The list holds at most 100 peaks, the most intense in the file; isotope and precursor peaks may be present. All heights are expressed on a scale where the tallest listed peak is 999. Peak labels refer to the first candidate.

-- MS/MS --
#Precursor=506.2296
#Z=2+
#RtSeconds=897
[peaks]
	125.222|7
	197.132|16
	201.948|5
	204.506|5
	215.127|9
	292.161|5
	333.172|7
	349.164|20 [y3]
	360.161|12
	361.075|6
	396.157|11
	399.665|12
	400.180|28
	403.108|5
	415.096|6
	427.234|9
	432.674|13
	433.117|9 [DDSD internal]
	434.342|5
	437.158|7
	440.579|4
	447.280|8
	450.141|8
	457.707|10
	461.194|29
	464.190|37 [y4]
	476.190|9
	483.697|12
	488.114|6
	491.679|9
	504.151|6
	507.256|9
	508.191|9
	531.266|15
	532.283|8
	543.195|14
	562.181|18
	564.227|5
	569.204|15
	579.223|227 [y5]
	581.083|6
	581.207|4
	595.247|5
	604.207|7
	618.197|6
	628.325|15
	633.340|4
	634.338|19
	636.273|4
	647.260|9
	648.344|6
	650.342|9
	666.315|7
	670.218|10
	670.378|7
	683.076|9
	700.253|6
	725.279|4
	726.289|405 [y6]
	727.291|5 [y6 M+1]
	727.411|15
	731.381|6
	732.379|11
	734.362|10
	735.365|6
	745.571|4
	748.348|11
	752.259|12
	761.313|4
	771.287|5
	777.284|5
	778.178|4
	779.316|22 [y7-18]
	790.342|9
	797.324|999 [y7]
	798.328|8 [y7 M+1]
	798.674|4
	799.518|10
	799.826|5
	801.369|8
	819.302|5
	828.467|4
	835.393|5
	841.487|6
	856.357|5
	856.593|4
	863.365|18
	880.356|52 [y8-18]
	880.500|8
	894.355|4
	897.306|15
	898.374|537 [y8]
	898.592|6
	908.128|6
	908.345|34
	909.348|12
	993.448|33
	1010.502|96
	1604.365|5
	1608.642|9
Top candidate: LTAFDDSDK
Estimated probability: 99%
Chemical formula: C43H66N10O18
Calculated monoisotopic mass: 1010.4557 Da
Error: -10.9 ppm
Bonds covered: 6 of 8
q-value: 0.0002
Source protein: Uncharacterized protein (PDIGIT_LOCUS9452, A0A9W4UIK0)
Residues: 681-689
Taxon: Periconia digitata
Order taken from the database: S7-K9

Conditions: Species sampled: Periconia digitata. Recorded for this sample: strain: Y3 (CNCM I-4278); material: mycelium. Proteolysis was carried out with trypsin. Instrument used: timsTOF Pro.